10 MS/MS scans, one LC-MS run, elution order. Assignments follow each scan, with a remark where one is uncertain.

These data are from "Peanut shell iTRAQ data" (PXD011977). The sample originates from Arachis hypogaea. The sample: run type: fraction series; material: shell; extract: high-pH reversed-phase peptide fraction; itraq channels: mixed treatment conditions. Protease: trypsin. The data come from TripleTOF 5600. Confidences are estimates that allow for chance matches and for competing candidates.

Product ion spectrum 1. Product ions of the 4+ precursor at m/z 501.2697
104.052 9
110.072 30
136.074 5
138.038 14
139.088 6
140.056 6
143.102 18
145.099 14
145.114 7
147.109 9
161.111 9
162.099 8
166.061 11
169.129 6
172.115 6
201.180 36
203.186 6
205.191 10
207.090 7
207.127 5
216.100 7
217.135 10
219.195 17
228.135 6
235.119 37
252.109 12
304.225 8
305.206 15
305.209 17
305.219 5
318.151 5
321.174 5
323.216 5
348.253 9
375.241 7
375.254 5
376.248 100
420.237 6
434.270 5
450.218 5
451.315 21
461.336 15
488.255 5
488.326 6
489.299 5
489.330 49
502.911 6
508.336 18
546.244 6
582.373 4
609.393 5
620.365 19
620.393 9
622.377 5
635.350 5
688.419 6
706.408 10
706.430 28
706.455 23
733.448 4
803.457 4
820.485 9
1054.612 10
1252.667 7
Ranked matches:
1) (+304.21)-ALMLSNC(+57.02)STMHK(+304.21) via the M+1 peak: 0.85
2) (+304.21)-ALMLSN(+0.98)C(+57.02)STMHK(+304.21): 0.10
The 1 Da shift has two readings: isotope or deamidation.
Bond coverage: 6 of 11; Organism: Arachis hypogaea; Residues the ladder does not order: N6-H11
Matched peaks, taking the likeliest candidate:
y1 +K(+304.21)	451.315
b1 +(+304.21)-A	376.248
b2 +L	489.330
b3 +M	620.365
b4 +L	733.448
b5 +S	820.485
a1	348.253
a2	461.336
M immonium	104.052
H immonium	110.072
intact tag	305.209

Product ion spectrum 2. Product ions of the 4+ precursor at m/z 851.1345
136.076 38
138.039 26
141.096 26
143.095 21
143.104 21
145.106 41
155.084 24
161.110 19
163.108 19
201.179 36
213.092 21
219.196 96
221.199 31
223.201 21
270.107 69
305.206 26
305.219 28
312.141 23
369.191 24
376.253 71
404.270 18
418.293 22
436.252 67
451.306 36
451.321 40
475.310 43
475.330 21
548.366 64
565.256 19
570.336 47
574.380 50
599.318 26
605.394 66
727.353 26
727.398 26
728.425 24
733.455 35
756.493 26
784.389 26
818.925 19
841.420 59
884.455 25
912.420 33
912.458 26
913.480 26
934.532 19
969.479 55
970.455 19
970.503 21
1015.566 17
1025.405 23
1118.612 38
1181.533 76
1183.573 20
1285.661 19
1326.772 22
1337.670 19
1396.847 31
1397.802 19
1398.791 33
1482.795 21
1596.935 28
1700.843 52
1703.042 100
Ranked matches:
1) (+304.21)-MHSYHLDGYAFFVVGMDYGEWTNNSR via the M+1 peak: 0.30
2) (+304.21)-MHSYHLDGYAFFVVGMDYGEWTN(+0.98)NSR: 0.10
The 1 Da shift has two readings: isotope or deamidation.
Matched peaks, taking the likeliest candidate:
b1 +(+304.21)-M	436.252
Y immonium	136.076

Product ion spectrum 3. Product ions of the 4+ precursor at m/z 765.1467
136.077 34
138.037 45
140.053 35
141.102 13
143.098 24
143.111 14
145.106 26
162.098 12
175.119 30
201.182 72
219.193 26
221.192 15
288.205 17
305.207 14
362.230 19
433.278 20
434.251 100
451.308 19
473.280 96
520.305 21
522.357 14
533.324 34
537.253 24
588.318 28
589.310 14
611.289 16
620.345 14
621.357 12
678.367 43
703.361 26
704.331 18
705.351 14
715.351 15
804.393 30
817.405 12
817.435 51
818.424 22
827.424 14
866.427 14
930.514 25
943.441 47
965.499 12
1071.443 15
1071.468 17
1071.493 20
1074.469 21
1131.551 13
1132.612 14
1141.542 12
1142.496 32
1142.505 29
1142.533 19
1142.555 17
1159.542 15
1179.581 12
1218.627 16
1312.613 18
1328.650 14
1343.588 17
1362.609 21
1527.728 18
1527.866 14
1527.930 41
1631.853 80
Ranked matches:
1) (+304.21)-GASTGYDN(+0.98)AVALPAGGRGDEEELAK(+304.21): 0.60
Matched peaks:
y2 +AK(+304.21)	522.357
b1 +(+304.21)-G	362.230
b2 +A	433.278
b3 +S	520.305
b4 +T	621.357
b5 +G	678.367
b8 +YDN(+0.98)	1071.493
b9 +A	1142.533
b11 +VA	1312.613
Y immonium	136.077

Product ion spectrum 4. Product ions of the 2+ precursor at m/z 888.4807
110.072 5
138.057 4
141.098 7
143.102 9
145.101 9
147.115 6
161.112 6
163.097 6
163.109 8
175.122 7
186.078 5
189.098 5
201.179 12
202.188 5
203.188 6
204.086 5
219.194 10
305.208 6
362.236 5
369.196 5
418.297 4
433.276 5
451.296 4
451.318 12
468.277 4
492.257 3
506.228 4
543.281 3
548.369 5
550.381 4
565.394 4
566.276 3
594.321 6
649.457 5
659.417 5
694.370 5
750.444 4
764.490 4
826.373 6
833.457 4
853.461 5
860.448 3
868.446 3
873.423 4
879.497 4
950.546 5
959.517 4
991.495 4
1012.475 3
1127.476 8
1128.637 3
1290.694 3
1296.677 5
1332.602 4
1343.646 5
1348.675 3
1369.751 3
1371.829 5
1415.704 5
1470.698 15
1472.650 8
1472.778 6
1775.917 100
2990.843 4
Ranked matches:
1) (+304.21)-YENDWN(+0.98)VVK(+304.21): 0.80
Matched peaks:
y1 +K(+304.21)	451.318
y2 +V	550.381
y3 +V	649.457
y4 +N(+0.98)	764.490
y5 +W	950.546
b1 +(+304.21)-Y	468.277
b4 +END	826.373
b5 +W	1012.475
b6 +N(+0.98)	1127.476

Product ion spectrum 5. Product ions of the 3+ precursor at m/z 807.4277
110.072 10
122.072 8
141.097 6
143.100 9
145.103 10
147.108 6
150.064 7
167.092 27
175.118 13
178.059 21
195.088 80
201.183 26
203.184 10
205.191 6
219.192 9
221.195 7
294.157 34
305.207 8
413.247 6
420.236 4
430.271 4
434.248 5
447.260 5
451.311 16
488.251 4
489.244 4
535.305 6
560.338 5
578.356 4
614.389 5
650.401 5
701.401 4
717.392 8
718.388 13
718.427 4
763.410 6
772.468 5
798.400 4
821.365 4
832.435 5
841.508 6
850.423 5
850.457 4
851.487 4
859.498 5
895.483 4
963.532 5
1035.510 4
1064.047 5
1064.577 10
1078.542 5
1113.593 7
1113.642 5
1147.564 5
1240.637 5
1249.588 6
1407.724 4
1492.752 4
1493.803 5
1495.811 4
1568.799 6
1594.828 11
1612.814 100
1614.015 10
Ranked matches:
1) GHVFEEMQRPGTPLYNIK(+304.21): 0.60
Matched peaks:
y1 +K(+304.21)	451.311
y4 +YNI	841.508
y15(2+)	1064.047
y16(2+) +V	1113.593
b2 +GH	195.088
b3 +V	294.157
a2	167.092
int. PLYN	488.251
H immonium	110.072

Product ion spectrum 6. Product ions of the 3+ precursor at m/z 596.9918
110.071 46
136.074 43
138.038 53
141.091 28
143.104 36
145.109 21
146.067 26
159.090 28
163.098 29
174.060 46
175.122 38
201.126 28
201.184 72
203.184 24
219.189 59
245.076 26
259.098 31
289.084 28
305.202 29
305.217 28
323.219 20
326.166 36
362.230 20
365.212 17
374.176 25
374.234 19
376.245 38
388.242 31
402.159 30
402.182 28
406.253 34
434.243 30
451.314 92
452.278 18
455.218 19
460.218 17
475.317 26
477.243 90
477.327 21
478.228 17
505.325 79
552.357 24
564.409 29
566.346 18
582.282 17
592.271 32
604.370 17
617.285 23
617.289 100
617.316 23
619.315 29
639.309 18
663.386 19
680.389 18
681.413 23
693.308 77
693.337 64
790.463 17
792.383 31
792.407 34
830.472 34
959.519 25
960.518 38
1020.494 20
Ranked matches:
1) (+304.21)-TVPLDEVIPESER via the M+1 peak: 0.45
Matched peaks:
y1 +R	175.122
y5	617.289
b1 +(+304.21)-T	406.253
b2 +V	505.325
b5 +PLD	830.472
b6 +E	959.519
a2	477.327
b6 M+1	960.518

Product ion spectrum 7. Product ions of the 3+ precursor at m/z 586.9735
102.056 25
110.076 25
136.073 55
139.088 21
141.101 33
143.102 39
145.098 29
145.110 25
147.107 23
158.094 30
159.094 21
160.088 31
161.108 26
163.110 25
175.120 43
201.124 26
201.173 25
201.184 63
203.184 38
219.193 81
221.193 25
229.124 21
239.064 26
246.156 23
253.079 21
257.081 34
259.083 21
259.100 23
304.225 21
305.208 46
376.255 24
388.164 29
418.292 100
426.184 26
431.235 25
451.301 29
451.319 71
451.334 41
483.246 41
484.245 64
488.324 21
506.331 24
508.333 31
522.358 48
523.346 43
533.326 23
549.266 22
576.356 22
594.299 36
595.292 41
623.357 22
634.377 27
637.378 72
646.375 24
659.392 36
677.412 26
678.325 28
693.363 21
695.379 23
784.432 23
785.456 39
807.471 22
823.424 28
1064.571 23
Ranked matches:
1) (+304.21)-LSATEEEVYNAAR via the M+2 peak: 0.99
Bond coverage: 8 of 12; Residues the ladder does not order: S2-A3, N10-A11
Matched peaks:
y1 +R	175.120
y2 +A	246.156
y4 +NA	431.235
y5 +Y	594.299
y6 +V	693.363
b1 +(+304.21)-L	418.292
b3 +SA	576.356
b4 +T	677.412
y1-NH3	158.094
b4-H2O	659.392
E immonium	102.056
Y immonium	136.073

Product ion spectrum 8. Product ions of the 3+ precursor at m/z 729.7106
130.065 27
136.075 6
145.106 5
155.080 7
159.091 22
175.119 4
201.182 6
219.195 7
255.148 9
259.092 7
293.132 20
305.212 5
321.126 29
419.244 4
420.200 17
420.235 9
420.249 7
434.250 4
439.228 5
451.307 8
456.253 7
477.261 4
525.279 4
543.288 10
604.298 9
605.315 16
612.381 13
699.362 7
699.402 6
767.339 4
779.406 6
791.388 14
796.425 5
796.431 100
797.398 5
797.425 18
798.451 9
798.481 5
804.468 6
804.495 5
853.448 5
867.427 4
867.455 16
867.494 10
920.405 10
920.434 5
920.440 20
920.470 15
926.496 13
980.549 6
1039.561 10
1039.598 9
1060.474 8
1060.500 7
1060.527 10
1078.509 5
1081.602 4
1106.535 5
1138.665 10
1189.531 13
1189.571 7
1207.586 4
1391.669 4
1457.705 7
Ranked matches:
1) (+304.21)-N(+0.98)GQWEWTLAPGVSPSPR: 0.99
Mass error: +1.7 ppm; Bond coverage: 12 of 16; Residues the ladder does not order: P10-V12, P14-P16
Matched peaks:
y1 +R	175.119
y4 +PSP	456.253
y5 +S	543.288
y8 +PGV	796.431
y9 +A	867.455
y10 +L	980.549
y11 +T	1081.602
b1 +(+304.21)-N(+0.98)	420.235
b2 +G	477.261
b3 +Q	605.315
b4 +W	791.388
b5 +E	920.440
b6 +W	1106.535
b7 +T	1207.586
b9 +LA	1391.669
y2-NH3	255.148
y4-NH3	439.228
y5-H2O	525.279
y8-NH3	779.406
b7-H2O	1189.571
int. PG	155.080
W immonium	159.091
intact tag	305.212

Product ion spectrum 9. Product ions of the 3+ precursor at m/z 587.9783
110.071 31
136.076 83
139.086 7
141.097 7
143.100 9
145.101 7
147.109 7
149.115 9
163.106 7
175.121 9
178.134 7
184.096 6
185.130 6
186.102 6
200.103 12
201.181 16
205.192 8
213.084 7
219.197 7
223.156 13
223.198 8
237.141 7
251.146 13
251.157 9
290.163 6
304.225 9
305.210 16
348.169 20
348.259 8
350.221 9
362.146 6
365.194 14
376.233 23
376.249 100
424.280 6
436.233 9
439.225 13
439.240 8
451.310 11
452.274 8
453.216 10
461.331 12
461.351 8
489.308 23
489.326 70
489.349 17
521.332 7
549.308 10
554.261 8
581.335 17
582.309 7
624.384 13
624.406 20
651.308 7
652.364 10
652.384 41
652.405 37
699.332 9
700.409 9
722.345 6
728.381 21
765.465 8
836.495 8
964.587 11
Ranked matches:
1) (+304.21)-FEFIAQAPN(+0.98)YTR: 0.55
Matched peaks:
y1 +R	175.121
y3 +YT	439.225
y4 +N(+0.98)	554.261
y5 +P	651.308
y6 +A	722.345
b1 +(+304.21)-F	452.274
b3 +EF	728.381
a1	424.280
a3	700.409
p-NH3(3+)	582.309
Y immonium	136.076
intact tag	305.210

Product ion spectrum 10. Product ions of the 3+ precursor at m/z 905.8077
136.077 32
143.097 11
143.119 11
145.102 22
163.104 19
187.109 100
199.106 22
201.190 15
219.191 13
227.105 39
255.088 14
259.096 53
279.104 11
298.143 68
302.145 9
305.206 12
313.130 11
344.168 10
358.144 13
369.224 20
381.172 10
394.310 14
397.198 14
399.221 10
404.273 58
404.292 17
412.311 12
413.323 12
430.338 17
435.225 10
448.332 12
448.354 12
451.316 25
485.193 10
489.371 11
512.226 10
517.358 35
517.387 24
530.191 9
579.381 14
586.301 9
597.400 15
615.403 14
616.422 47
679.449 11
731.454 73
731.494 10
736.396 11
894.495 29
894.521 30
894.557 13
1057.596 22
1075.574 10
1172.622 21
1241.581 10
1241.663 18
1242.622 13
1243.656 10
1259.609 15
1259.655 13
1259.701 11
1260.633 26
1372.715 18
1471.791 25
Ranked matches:
1) (+304.21)-VLVDYYDSLVLSGN(+0.98)GTMPEAVPA: 0.45
2) (+304.21)-VLVDYYDSLVLSGNGTMPEAVPA via the M+1 peak: 0.45
The 1 Da shift has two readings: isotope or deamidation.
Matched peaks, taking the likeliest candidate:
y2 +PA	187.109
b1 +(+304.21)-V	404.273
b2 +L	517.358
b3 +V	616.422
b4 +D	731.454
b5 +Y	894.521
b6 +Y	1057.596
b7 +D	1172.622
b8 +S	1259.655
b9 +L	1372.715
b10 +V	1471.791
a2	489.371
int. MPE	358.144
Y immonium	136.077